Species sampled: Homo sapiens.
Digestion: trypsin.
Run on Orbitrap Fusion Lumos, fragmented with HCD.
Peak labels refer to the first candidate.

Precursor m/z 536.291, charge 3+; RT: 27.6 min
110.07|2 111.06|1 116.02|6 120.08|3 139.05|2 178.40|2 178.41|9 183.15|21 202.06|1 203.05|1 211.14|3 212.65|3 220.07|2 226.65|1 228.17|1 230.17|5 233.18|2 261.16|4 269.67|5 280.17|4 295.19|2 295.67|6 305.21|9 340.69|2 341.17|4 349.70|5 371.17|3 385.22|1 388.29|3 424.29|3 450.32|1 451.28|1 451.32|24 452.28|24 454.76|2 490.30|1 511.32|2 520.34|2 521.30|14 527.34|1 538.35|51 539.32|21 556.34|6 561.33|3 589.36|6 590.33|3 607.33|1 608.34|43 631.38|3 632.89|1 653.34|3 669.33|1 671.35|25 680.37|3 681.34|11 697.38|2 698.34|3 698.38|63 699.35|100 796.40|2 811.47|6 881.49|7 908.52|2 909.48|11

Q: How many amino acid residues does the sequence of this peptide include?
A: 8 residues in total.

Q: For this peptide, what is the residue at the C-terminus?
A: Lysine (K).

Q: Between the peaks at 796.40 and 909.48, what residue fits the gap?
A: The gap equals 113.08 and corresponds to leucine or isoleucine (L/I), which has a residue mass of 113.08.

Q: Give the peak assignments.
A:
  451.32 y1
  538.35 y2
  698.38 y3
  349.70 y3²⁺
  811.47 y4
  908.52 y5
  454.76 y5²⁺
  452.28 b1
  539.32 b2
  699.35 b3
  796.40 b4
  909.48 b5
  520.34 y2-H2O
  680.37 y3-H2O
  340.69 y3-H2O²⁺
  521.30 b2-H2O
  681.34 b3-H2O
  424.29 a1
  511.32 a2
  671.35 a3
  881.49 a5
  183.15 internal PL-CO
  211.14 internal PL
  371.17 internal C[+57.0215]PL
  120.08 imm F
  305.21 whole tag

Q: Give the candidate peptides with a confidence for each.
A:
* [+304.2071]-FSC[+57.0215]PLC[+57.0215]SK[+304.2071] (prob. 0.99)

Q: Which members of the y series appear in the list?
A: y1, y2, y3, y4 and y5.

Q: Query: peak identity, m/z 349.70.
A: The signal at m/z 349.70 corresponds to y3²⁺, namely the last 3 residues (CSK), charge 2+.